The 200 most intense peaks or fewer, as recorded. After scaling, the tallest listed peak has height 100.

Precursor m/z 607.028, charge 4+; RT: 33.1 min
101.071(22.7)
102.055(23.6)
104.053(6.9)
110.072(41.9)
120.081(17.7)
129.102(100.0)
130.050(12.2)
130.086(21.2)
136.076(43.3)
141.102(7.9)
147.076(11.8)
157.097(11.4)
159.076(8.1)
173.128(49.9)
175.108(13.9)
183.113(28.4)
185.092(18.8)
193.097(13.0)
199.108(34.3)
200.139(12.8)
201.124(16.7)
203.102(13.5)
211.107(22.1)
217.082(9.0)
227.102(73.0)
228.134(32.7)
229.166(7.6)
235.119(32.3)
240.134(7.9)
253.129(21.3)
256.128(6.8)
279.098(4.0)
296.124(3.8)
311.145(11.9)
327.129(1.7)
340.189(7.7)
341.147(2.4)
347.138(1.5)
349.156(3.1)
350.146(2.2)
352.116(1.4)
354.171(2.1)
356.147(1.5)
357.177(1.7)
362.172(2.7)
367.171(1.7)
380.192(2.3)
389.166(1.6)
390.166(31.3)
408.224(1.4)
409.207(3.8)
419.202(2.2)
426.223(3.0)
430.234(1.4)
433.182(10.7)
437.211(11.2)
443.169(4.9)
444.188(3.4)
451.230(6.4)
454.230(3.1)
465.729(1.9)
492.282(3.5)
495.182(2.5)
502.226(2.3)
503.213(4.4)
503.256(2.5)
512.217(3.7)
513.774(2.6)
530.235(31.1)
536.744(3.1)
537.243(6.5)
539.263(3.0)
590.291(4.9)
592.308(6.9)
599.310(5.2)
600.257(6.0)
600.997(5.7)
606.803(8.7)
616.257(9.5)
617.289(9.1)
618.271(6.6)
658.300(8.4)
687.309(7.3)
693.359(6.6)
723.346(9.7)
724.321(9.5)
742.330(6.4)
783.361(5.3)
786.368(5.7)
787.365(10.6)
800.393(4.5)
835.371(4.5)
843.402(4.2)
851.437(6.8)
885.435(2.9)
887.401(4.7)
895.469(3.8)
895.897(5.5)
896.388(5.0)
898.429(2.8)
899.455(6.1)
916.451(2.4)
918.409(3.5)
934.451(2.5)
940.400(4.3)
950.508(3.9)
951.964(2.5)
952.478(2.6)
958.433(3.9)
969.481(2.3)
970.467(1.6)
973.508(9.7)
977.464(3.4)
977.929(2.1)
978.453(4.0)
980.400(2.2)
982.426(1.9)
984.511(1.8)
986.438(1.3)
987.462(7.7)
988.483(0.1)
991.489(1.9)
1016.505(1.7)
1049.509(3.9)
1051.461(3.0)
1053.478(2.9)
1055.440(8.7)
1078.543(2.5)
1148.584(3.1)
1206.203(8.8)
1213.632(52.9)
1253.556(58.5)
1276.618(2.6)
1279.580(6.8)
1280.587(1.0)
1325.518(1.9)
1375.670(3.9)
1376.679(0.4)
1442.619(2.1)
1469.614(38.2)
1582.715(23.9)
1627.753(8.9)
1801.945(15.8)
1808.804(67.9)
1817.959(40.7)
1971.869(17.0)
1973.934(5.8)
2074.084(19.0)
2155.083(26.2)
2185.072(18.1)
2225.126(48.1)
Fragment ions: y2 +NY (296.124); y3 +H (433.182); y4 +P (530.235); y10 (1253.556); y12 +SE (1469.614); y13 +L (1582.715); y15 +PE (1808.804); y16 +Y (1971.869); y16++ (986.438); b2 +LN (228.134); b4 +PE (454.230); b5 +Y (617.289); y2-NH3 (279.098); y10-H2O++ (618.271); y15-H2O++ (895.897); y16-NH3++ (977.929); b2-NH3 (211.107); a2 (200.139); internal PEL (340.189); internal NPE (341.147); internal HNH (389.166); internal PEY (390.166); internal PEYPE (616.257); internal PTHNHH (724.321); imm(E) (102.055); imm(H) (110.072); imm(Y) (136.076)
Possible peptides: {"LNPEYPELSEPTHNHHPHNY": "99%"}
Molecular formula: C108H149N31O34 | Calculated monoisotopic mass: 2424.0883 Da | Bonds covered: 9 of 19 | Organism: Mus musculus | Order not shown by the fragments: L1-N2, P3-E4, P6-E7, S9-E10, P11-H16, N19-Y20

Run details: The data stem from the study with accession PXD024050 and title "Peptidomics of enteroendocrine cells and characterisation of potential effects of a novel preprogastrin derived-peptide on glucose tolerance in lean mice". The sample was obtained from Mus musculus. The peptides were analyzed without enzymatic digestion. For these measurements the instrument was Q Exactive.